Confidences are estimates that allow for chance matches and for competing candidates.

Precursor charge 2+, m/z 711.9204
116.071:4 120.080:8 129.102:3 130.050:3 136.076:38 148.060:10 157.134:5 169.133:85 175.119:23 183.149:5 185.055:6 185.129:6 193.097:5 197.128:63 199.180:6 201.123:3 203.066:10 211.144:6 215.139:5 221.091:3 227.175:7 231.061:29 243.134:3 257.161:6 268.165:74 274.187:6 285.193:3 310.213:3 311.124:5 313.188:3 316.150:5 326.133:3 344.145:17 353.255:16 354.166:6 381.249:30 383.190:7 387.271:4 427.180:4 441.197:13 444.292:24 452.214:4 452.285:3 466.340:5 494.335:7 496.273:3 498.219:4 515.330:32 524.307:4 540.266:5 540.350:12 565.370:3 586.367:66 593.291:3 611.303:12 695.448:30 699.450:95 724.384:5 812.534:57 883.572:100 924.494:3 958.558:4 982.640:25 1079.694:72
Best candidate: DDLPVAILAAGLVR
Estimated probability: 99%
Close rivals: none in contention
Mods: none
Monoisotopic mass: 1421.8242 Da
Explained intensity: 83%
Source protein: DeoR family transcriptional regulator (A6E75_21895, A0A2T9Q3G4)
Protein positions: 81-94
Protein's organism: Salmonella enterica
Order taken from the database: none
Peaks accounted for: 883.572 is y_9 | 699.450 is y_7 | 169.133 is int. PV-CO | 268.165 is int. PVA | 1079.694 is y_11 | 586.367 is y_6 | 197.128 is int. PV | 812.534 is y_8 | 515.330 is y_5 | 381.249 is int. LPVA | 231.061 is b_2 | 982.640 is y_10 | 444.292 is y_4 | 175.119 is y_1 | 344.145 is b_3 | 441.197 is b_4 | 611.303 is b_6 | 540.350 is y_11^2 | 203.066 is a_2 | 494.335 is int. PVAIL | 227.175 is int. IL | 257.161 is y_2-NH3 | 211.144 is int. LP | 274.187 is y_2 | 185.129 is int. AI | 199.180 is int. IL-CO | 316.150 is a_3 | 183.149 is int. LP-CO | 724.384 is b_7 | 157.134 is int. AI-CO | 540.266 is b_5 | 387.271 is y_3 | 593.291 is b_6-H2O | 310.213 is int. LPV | 565.370 is int. PVAILA | 313.188 is int. LAAG | 326.133 is b_3-H2O

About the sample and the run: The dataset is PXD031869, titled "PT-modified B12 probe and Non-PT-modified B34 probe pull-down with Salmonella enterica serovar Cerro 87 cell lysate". The sample analysed here came from Salmonella enterica subsp. enterica serovar Cerro. Sample conditions: strain: Cerro 87; material: cell lysate pull-down; medium: LB; treatment: PT-modified DNA probe B12 pull-down. The digest was prepared with trypsin. Measured on Q Exactive.